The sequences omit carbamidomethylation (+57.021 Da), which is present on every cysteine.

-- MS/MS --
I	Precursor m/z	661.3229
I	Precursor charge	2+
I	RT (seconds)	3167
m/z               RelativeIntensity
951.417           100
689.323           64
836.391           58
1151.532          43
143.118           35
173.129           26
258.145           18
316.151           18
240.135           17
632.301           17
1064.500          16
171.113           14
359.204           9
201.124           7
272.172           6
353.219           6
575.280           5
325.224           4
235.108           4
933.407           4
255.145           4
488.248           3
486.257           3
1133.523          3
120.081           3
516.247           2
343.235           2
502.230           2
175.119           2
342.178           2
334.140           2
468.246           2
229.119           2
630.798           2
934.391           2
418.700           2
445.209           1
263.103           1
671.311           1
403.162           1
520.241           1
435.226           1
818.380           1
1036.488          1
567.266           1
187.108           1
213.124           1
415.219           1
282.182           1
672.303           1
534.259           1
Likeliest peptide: AVSIDFGGSESPR - firm, 99%
Modifications: none; Precursor error: +0.2 ppm; Protein's organism: Pisum sativum; Measured neutral mass: 1320.631 Da; Order not shown by the fragments: A1-V2
Explained peaks:
- 120.08: immonium F
- 143.12: a2
- 171.11: b2
- 173.13: int SI-CO
- 175.12: y1
- 187.11: int VS
- 201.12: int SI
- 229.12: int ID
- 235.11: int DF-CO
- 240.14: b3-H2O
- 255.15: y2-NH3
- 258.15: b3
- 263.10: int DF
- 272.17: y2
- 316.15: int SID
- 342.18: y3-NH3
- 353.22: b4-H2O
- 359.20: y3
- 415.22: int VSID
- 418.70: y8^2
- 468.25: b5-H2O
- 486.26: b5
- 488.25: y4
- 567.27: y11-H2O^2
- 575.28: y5
- 632.30: y6
- 671.31: y7-H2O
- 672.30: y7-NH3
- 689.32: y7
- 818.38: y8-H2O
- 836.39: y8
- 933.41: y9-H2O
- 934.39: y9-NH3
- 951.42: y9
- 1064.50: y10
- 1133.52: y11-H2O
- 1151.53: y11

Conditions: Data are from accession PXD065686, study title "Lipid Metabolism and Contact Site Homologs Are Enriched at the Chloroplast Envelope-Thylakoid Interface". The sample originates from Lathyrus oleraceus. Recorded for this sample: material: chloroplast membrane fraction; extract: sucrose gradient membrane fraction, in-gel tryptic digest. Digest: trypsin. The peptides were measured on Orbitrap Eclipse.